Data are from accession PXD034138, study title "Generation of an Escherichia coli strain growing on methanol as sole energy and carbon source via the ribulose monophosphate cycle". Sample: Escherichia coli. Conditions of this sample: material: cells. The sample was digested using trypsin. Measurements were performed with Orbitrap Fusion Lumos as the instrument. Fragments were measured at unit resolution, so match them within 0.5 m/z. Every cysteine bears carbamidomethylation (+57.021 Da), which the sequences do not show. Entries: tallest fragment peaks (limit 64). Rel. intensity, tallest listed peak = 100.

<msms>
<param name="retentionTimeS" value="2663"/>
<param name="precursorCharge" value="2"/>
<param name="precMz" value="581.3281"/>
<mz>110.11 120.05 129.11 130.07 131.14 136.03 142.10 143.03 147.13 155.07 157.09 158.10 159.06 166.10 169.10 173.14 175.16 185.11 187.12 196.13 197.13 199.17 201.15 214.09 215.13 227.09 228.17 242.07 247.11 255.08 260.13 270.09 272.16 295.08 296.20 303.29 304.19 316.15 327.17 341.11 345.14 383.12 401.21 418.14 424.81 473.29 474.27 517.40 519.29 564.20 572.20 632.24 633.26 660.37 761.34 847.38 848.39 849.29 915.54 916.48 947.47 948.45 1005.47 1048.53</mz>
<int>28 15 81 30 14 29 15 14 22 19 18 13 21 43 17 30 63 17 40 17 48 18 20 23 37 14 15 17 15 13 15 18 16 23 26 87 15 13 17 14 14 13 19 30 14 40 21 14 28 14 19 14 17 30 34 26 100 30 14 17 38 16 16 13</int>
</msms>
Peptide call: LTVSTIEDKR (confidence 99%)
Error: +1.3 ppm; Intensity explained: 42%; Bonds covered: 8 of 9; Residues whose order the peaks leave open: I6-E7
Fragment matches: y7 (848.39); y2 (303.29); y1 (175.16); b2-H2O (197.13); a2 (187.12); y8 (947.47); b2 (215.13); y6 (761.34); y5 (660.37); y7 isotope (849.29); y3 (418.14); b3-H2O (296.20); prec-H2O 2+ (572.20); b4 (401.21); y1-H2O (157.09); y8 isotope (948.45); y7 2+ (424.81); b4-H2O (383.12); y9 (1048.53)